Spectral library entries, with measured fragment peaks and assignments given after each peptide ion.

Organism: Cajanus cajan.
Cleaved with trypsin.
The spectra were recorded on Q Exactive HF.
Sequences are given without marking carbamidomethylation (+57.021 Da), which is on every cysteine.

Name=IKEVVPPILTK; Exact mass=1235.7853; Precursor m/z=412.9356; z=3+
# mass/charge | Int. [%] | Ion
130.086 | 20 | y1-NH3
140.143 | 3 | 
147.113 | 21 | y1
167.118 | 3 | int(PP-CO)
171.149 | 3 | int(VV-CO)
175.108 | 4 | 
183.113 | 10 | 
183.149 | 57 | int(PI-CO)
187.144 | 3 | int(LT-CO)
195.113 | 9 | int(PP)
199.145 | 3 | int(VV)
199.180 | 5 | int(IL-CO)
201.123 | 18 | int(EV-CO)
211.144 | 50 | int(PI)
215.139 | 5 | int(LT)
221.655 | 4 | 
222.093 | 50 | 
227.175 | 3 | int(IL)
229.118 | 15 | int(EV)
230.150 | 10 | y2-H2O
240.134 | 11 | int(KE-H2O)
242.187 | 16 | b2
248.161 | 35 | y2
248.678 | 19 | 
254.149 | 9 | 
256.165 | 16 | 
258.145 | 4 | int(KE)
268.129 | 12 | 
270.181 | 13 | 
271.189 | 13 | 
279.206 | 11 | 
286.140 | 14 | 
286.193 | 13 | y5 2+
296.233 | 4 | 
302.554 | 15 | 
308.197 | 22 | int(PPI)
310.174 | 3 | int(EVV-H2O)
312.192 | 3 | 
319.715 | 4 | 
324.228 | 26 | int(PIL)
325.221 | 3 | 
328.187 | 3 | int(EVV)
329.218 | 10 | 
334.721 | 35 | y6 2+
339.202 | 9 | int(KEV-H2O)
340.186 | 12 | 
343.234 | 4 | a3
355.234 | 3 | 
357.213 | 15 | int(KEV)
361.244 | 40 | y3
371.228 | 19 | b3
383.192 | 11 | 
385.208 | 42 | 
393.285 | 10 | 
397.282 | 3 | 
407.265 | 3 | int(VPPI)
411.258 | 3 | 
421.282 | 24 | int(PPIL)
425.276 | 26 | y8-NH3 2+
428.287 | 5 | 
442.303 | 4 | a4
456.281 | 15 | int(KEVV)
466.268 | 3 | 
468.281 | 9 | 
470.298 | 24 | b4
474.328 | 11 | y4
482.261 | 5 | 
484.276 | 15 | 
504.318 | 4 | 
522.330 | 7 | int(PPILT)
540.340 | 18 | 
541.372 | 3 | a5
553.371 | 5 | y5-H2O
567.350 | 11 | 
569.365 | 17 | b5
571.382 | 100 | y5
650.426 | 6 | y6-H2O
668.434 | 67 | y6
783.357 | 3 | 
END
Confidence in the match: near certain

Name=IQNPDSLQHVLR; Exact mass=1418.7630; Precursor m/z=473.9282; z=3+
# mass/charge | Int. [%] | Ion
130.086 | 5 | 
131.118 | 37 | 
136.076 | 11 | 
139.050 | 3 | 
147.113 | 6 | 
155.081 | 4 | 
158.092 | 7 | y1-NH3
166.086 | 10 | 
173.128 | 15 | int(SL-CO)
175.119 | 55 | y1
180.077 | 3 | 
181.061 | 15 | 
184.108 | 5 | int(NP-CO)
185.092 | 14 | int(PD-CO)
185.165 | 5 | int(VL-CO)
191.081 | 5 | 
195.076 | 18 | 
197.103 | 9 | 
197.129 | 4 | 
198.087 | 10 | 
201.123 | 10 | int(SL)
208.097 | 15 | 
209.056 | 6 | 
209.139 | 8 | int(HV-CO)
212.103 | 12 | int(NP)
213.087 | 27 | int(PD)
213.160 | 4 | int(VL)
221.103 | 4 | 
222.094 | 10 | 
222.108 | 6 | 
225.098 | 14 | 
225.123 | 23 | b2-NH3
226.082 | 13 | 
237.134 | 9 | int(HV)
242.150 | 37 | b2
243.108 | 12 | int(QN)
245.124 | 5 | 
249.099 | 8 | 
262.669 | 8 | y4 2+
266.125 | 4 | int(QH)
271.176 | 5 | y2-NH3
282.108 | 13 | int(PDS-H2O)
288.203 | 35 | y2
292.092 | 11 | 
293.077 | 27 | 
300.119 | 24 | int(PDS)
309.119 | 3 | 
310.103 | 13 | 
317.693 | 7 | 
318.185 | 4 | y5-NH3 2+
332.208 | 3 | 
348.167 | 5 | 
352.114 | 4 | 
355.533 | 5 | y9 3+
356.193 | 6 | b3
365.193 | 5 | int(QHV)
367.197 | 8 | 
379.124 | 5 | 
380.107 | 4 | 
385.207 | 5 | 
387.271 | 35 | y3
395.193 | 5 | 
396.150 | 3 | 
397.134 | 6 | 
413.202 | 4 | int(PDSL)
426.756 | 17 | y7 2+
466.241 | 4 | int(SLQH)
466.750 | 4 | 
475.759 | 4 | y8-NH3 2+
484.269 | 10 | y8 2+
507.304 | 6 | y4-NH3
515.330 | 4 | 
523.791 | 8 | y9-H2O 2+
524.330 | 88 | y4
525.194 | 4 | 
532.796 | 35 | y9 2+
541.259 | 6 | int(PDSLQ)
542.779 | 4 | 
551.786 | 11 | 
565.309 | 7 | 
572.794 | 6 | 
579.325 | 4 | 
589.818 | 4 | y10 2+
634.378 | 9 | 
635.362 | 13 | y5-NH3
645.339 | 4 | y11-NH3 2+
652.388 | 74 | y5
678.321 | 6 | int(PDSLQH)
765.472 | 33 | y6
777.389 | 5 | 
834.493 | 4 | y7-H2O
835.485 | 8 | y7-NH3
852.504 | 100 | y7
890.471 | 4 | 
949.520 | 6 | y8-H2O
950.508 | 10 | y8-NH3
967.531 | 60 | y8
977.514 | 8 | 
1064.584 | 40 | y9
1189.600 | 4 | 
END
Confidence in the match: near certain

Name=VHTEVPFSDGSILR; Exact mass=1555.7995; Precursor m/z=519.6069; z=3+
# mass/charge | Int. [%] | Ion
130.086 | 17 | 
136.076 | 9 | 
143.082 | 6 | 
147.113 | 22 | 
149.045 | 14 | 
157.060 | 6 | 
158.092 | 7 | y1-NH3
159.092 | 21 | 
166.061 | 9 | 
167.056 | 9 | 
170.060 | 7 | 
173.056 | 12 | 
173.129 | 9 | 
175.090 | 8 | 
175.119 | 43 | y1
186.091 | 15 | 
186.124 | 18 | 
200.139 | 6 | 
203.066 | 7 | 
214.119 | 20 | 
217.133 | 15 | 
219.149 | 27 | 
220.108 | 10 | 
225.098 | 6 | 
226.119 | 9 | 
230.129 | 26 | 
231.113 | 37 | 
233.165 | 10 | 
237.135 | 39 | b2
239.114 | 8 | 
240.134 | 7 | 
242.077 | 18 | int(SDG-H2O)
244.130 | 8 | 
247.144 | 6 | 
248.140 | 7 | 
258.124 | 23 | 
260.088 | 26 | int(SDG)
267.149 | 7 | 
271.177 | 11 | y2-NH3
274.187 | 9 | 
281.051 | 12 | 
288.170 | 15 | 
288.203 | 19 | y2
299.062 | 68 | 
316.165 | 12 | 
320.172 | 8 | b3-H2O
324.189 | 7 | 
333.192 | 52 | 
338.181 | 13 | b3
344.977 | 19 | 
355.161 | 6 | 
359.028 | 11 | 
373.171 | 9 | int(DGSI)
401.287 | 16 | y3
405.192 | 17 | 
415.036 | 10 | 
439.230 | 6 | a4
444.294 | 11 | 
448.218 | 9 | 
449.214 | 19 | b4-H2O
464.261 | 7 | 
467.224 | 40 | b4
469.765 | 10 | 
475.287 | 13 | 
483.762 | 8 | 
484.262 | 10 | 
488.200 | 14 | 
488.319 | 13 | y4
495.220 | 6 | 
504.261 | 10 | 
527.330 | 6 | y5-H2O
538.298 | 18 | a5
545.341 | 83 | y5
548.283 | 28 | b5-H2O
550.319 | 7 | 
559.252 | 6 | 
566.293 | 100 | b5
574.354 | 7 | 
577.260 | 12 | 
618.301 | 16 | 
645.392 | 8 | 
646.366 | 46 | 
647.370 | 83 | 
660.368 | 40 | y6
682.388 | 11 | 
701.312 | 9 | 
705.361 | 11 | 
706.377 | 8 | 
729.388 | 14 | y7-H2O
747.400 | 75 | y7
801.380 | 7 | 
820.386 | 16 | 
829.455 | 11 | 
835.432 | 12 | 
876.459 | 13 | y8-H2O
894.468 | 22 | y8
919.453 | 7 | 
920.457 | 10 | 
1033.494 | 8 | 
1034.493 | 10 | 
END
Confidence in the match: near certain

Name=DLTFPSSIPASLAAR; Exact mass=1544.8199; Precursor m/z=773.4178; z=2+
# mass/charge | Int. [%] | Ion
130.086 | 1 | 
136.076 | 3 | 
157.097 | 2 | int(PS-CO)
159.076 | 1 | int(AS)
159.092 | 2 | 
167.081 | 1 | int(PS-H2O)
175.119 | 4 | y1
185.092 | 3 | int(PS)
197.128 | 2 | 
199.108 | 3 | 
201.123 | 24 | a2
203.118 | 2 | 
221.128 | 5 | int(TF-CO)
222.816 | 3 | 
222.830 | 5 | 
227.103 | 4 | 
229.118 | 12 | b2
237.123 | 12 | 
249.124 | 2 | int(TF)
254.113 | 6 | int(PSS-H2O)
257.092 | 2 | 
265.118 | 8 | 
272.124 | 4 | int(PSS)
284.160 | 3 | 
294.145 | 3 | 
294.181 | 1 | 
302.554 | 2 | 
312.155 | 36 | b3-H2O
330.166 | 12 | b3
339.203 | 2 | 
340.187 | 1 | 
343.201 | 2 | y7 2+
357.213 | 4 | 
364.186 | 1 | 
367.197 | 3 | 
385.208 | 2 | int(PSSI)
431.229 | 3 | 
441.249 | 2 | 
459.223 | 3 | b4-H2O
517.307 | 2 | y5
535.302 | 3 | y11 2+
668.372 | 3 | y7-NH3
685.399 | 49 | y7
792.367 | 1 | 
798.484 | 4 | y8
863.408 | 3 | 
885.516 | 7 | y9
934.446 | 3 | 
972.546 | 12 | y10
1047.529 | 3 | 
1051.585 | 5 | y11-H2O
1065.526 | 1 | 
1069.600 | 100 | y11
1216.667 | 5 | y12
1317.718 | 2 | y13
END
Confidence in the match: near certain